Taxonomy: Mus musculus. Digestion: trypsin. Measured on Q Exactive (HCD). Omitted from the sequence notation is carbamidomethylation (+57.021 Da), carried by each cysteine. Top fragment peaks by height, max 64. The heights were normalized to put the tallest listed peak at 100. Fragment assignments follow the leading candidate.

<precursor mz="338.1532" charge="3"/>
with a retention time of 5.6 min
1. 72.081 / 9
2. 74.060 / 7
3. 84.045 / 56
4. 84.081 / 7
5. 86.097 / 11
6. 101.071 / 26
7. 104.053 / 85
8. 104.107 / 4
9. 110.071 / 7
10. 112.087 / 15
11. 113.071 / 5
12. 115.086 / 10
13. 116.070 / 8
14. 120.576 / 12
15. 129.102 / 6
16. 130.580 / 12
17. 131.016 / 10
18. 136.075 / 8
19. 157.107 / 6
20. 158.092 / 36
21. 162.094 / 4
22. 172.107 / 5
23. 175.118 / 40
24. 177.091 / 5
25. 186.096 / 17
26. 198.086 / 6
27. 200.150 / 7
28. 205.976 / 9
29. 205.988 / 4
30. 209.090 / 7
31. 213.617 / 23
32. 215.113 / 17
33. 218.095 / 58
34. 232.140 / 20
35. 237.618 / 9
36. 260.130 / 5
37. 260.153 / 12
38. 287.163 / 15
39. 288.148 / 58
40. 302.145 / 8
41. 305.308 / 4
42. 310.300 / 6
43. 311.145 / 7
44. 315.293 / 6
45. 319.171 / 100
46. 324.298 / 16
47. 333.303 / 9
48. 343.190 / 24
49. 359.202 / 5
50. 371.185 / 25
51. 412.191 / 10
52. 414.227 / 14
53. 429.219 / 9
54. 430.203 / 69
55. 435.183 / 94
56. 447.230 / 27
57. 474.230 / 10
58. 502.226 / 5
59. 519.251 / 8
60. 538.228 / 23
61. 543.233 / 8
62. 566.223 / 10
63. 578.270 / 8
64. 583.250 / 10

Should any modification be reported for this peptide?
Yes, namely oxidation on M3.

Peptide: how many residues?
Number of residues: 8.

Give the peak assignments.
175.118 is y(1), 232.140 is y(2), 319.171 is y(3), 447.230 is y(4), 578.270 is y(5), 288.148 is b(2), 435.183 is b(3), 218.095 is b(3)++, 566.223 is b(4), 157.107 is y(1)-H2O, 158.092 is y(1)-NH3, 215.113 is y(2)-NH3, 302.145 is y(3)-NH3, 429.219 is y(4)-H2O, 430.203 is y(4)-NH3, 371.185 is b(3)-CH4SO, 209.090 is b(3)-H2O++, 502.226 is b(4)-CH4SO, 260.153 is a(2), 538.228 is a(4), 84.045 is immonium Q-NH3, 101.071 is immonium Q, 104.053 is immonium M, 112.087 is immonium R-NH3

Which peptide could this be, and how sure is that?
1) RMM[Oxidation]MQSGR (confidence 95%)
2) RM[Oxidation]MMQSGR (confidence 5%)

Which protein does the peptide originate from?
ADP/ATP translocase 1 (Slc25a4, P48962), residues 237 to 244; the same sequence is also encoded elsewhere (other genes: 1).